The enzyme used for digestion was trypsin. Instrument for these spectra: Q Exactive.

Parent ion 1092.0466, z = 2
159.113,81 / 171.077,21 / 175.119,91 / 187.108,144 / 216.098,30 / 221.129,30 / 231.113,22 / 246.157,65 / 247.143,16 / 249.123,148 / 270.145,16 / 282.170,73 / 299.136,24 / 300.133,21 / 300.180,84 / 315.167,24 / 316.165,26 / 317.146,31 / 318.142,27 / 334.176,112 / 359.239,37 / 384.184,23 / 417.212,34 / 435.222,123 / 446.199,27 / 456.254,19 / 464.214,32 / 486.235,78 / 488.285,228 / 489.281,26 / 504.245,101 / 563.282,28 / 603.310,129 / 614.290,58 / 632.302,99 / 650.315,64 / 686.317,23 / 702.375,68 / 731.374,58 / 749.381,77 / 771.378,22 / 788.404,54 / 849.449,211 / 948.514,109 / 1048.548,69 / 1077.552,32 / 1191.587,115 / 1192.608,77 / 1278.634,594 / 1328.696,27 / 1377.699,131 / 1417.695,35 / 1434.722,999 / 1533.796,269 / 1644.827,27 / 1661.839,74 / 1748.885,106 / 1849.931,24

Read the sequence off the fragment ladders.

Precursor at m/z 1092.0466 and 2+, hence neutral mass 2182.079 Da.

y-ion ladder, read starting at the C-terminus, from H2O plus a proton (19.018):
y1 175.119: +156.101 = R
y2 246.157: +71.038 = A
y3 359.239: +113.082 = L/I
y4 488.285: +129.046 = E
y5 603.310: +115.025 = D
y6 702.375: +99.065 = V
y7 849.449: +147.074 = F
y8 948.514: +99.065 = V
y9 1077.552: +129.038 = E
y10 1191.587: +114.035 = N
y11 1278.634: +87.047 = S
y12 1377.699: +99.065 = V
y13 1434.722: +57.023 = G
y14 1533.796: +99.074 = V
y15 1661.839: +128.043 = Q
y16 1748.885: +87.046 = S
y17 1849.931: +101.046 = T
Last y ion to MH+: 333.15 = a gap that could be F + W

The b series goes from the N-terminus, and its starting value is a proton (1.007):
b2 187.108: +186.101 = a gap that could be S + V
b3 334.176: +147.068 = F
b4 435.222: +101.046 = T
b6 650.315: +215.093 = a gap that could be N + T, or Q + S
b7 749.381: +99.066 = V

From these steps alone: <gap 186.101>FTSQVGVSNEVFVDELAR. Mass does not tell L from I, so L stands for either.

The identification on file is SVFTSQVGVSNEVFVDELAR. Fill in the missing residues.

186.101 = SV (calculated 186.100)
Its calculated mass is 2182.091 Da, and the precursor gives 2182.079.

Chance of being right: 0.90
Marked peaks:
m/z 175.119: y1
m/z 246.157: y2
m/z 359.239: y3
m/z 488.285: y4
m/z 603.310: y5
m/z 702.375: y6
m/z 849.449: y7
m/z 948.514: y8
m/z 1077.552: y9
m/z 1191.587: y10
m/z 1278.634: y11
m/z 1377.699: y12
m/z 1434.722: y13
m/z 1533.796: y14
m/z 1661.839: y15
m/z 1748.885: y16
m/z 1849.931: y17
m/z 1048.548: y19 2+
m/z 187.108: b2
m/z 334.176: b3
m/z 435.222: b4
m/z 650.315: b6
m/z 749.381: b7
m/z 1417.695: y13-NH3
m/z 1644.827: y15-NH3
m/z 316.165: b3-H2O
m/z 417.212: b4-H2O
m/z 504.245: b5-H2O
m/z 632.302: b6-H2O
m/z 731.374: b7-H2O
m/z 788.404: b8-H2O
m/z 159.113: a2
m/z 216.098: internal SQ
m/z 221.129: internal FT-CO
m/z 231.113: internal FT-H2O
m/z 247.143: internal VF
m/z 249.123: internal FT
m/z 299.136: internal TSQ-H2O
m/z 315.167: internal SQV
m/z 317.146: internal TSQ
m/z 464.214: internal FTSQ